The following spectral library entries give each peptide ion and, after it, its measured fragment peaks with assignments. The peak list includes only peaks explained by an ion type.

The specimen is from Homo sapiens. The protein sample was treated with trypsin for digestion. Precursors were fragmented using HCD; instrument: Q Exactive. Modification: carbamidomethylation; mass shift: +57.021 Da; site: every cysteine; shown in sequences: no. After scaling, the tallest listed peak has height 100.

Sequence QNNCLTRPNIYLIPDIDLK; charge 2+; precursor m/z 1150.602
    129.102	34 <y1-H2O>
    130.086	28 <y1-NH3>
    136.075	24 <Imm-Y>
    147.112	50 <y1>
    185.092	15 <internal PD-CO>
    201.123	16 <internal DI-CO>
    212.103	16 <internal PN>
    213.086	63 <internal PD>
    226.081	6 <b2-NH3>
    229.117	9 <internal DI>
    242.185	6 <y2-H2O>
    243.108	8 <b2>
    260.196	57 <y2>
    325.186	13 <internal PNI>
    326.170	17 <internal IPD>
    340.124	8 <b3-NH3>
    344.143	6 <internal DID>
    357.151	13 <b3>
    375.223	26 <y3>
    441.197	71 <internal PDID>
    488.311	25 <y4>
    500.155	9 <b4-NH3>
    597.789	6 <b10-NH3 2+>
    606.301	10 <b10 2+>
    682.377	6 <y6-H2O>
    687.831	11 <b11 2+>
    700.386	100 <y6>
    735.370	5 <b12-H2O 2+>
    735.864	7 <b12-NH3 2+>
    744.372	8 <b12 2+>
    813.469	12 <y7>
    870.384	10 <b7-NH3>
    887.413	13 <b7>
    1081.485	8 <b9-NH3>
    1098.508	6 <b9>
    1142.090	65 <parent-NH3 2+>
    1183.597	10 <a10>
    1194.568	6 <b10-NH3>
    1211.595	6 <b10>
    1346.660	8 <a11>
    1374.654	9 <b11>
    1459.745	20 <a12>
    1487.743	19 <b12>
    1572.829	53 <a13>
    1583.798	9 <b13-NH3>
    1600.825	54 <b13>
    1812.912	16 <b15>
    2041.006	9 <b17>
Reliability: very high, 99%

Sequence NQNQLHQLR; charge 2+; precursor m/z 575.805
    110.071	63 <Imm-H>
    158.092	17 <y1-NH3>
    175.118	66 <y1>
    225.097	8 <b2-H2O>
    226.081	52 <b2-NH3>
    243.108	63 <b2>
    251.150	7 <internal LH>
    266.124	22 <internal HQ>
    277.162	12 <y4 2+>
    288.202	31 <y2>
    340.123	12 <b3-NH3>
    357.151	13 <b3>
    379.206	13 <internal QLH>
    399.235	8 <y3-NH3>
    416.260	53 <y3>
    454.756	9 <y7 2+>
    468.183	6 <b4-NH3>
    485.203	12 <b4>
    510.272	20 <y8-NH3 2+>
    518.784	7 <y8 2+>
    536.294	11 <y4-NH3>
    553.320	100 <y4>
    566.798	6 <parent-H2O 2+>
    567.293	61 <parent-NH3 2+>
    666.402	51 <y5>
    735.358	10 <b6>
    777.433	10 <y6-NH3>
    794.463	37 <y6>
    891.474	11 <y7-NH3>
    908.503	76 <y7>
Reliability: very high, 99%